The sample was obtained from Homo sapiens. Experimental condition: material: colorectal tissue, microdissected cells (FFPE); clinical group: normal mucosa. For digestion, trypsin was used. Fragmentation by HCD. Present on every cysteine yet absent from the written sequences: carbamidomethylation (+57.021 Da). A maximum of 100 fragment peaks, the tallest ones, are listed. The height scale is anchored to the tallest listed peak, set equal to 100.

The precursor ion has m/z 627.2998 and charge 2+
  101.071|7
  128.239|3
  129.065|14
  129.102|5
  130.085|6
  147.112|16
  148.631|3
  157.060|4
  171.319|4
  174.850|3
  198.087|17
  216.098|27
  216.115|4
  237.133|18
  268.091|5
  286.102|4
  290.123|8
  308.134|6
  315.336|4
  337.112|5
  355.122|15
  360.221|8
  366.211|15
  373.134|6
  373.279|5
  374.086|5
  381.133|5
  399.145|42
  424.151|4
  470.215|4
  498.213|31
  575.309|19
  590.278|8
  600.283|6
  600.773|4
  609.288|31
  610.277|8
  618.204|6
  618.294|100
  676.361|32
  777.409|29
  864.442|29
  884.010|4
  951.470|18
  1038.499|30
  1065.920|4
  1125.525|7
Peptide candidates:
  QSSSSTTSQGGVK	99%
Error: -3.6 ppm
Explained intensity: 56%
Protein's organism: Homo sapiens
Precursor neutral mass: 1252.585 Da
Order not fixed by the main ion series: S8-Q9, G10-V12
Annotation: 101.071: a1; 129.102: y1-18; 130.085: y1-17; 147.112: y1; 198.087: b2-18; 216.098: b2; 286.102: b3-17; 360.221: y4; 373.134: b4-17; 575.309: y6; 618.294: parent-18^2; 676.361: y7; 777.409: y8; 864.442: y9; 951.470: y10; 1038.499: y11; 1125.525: y12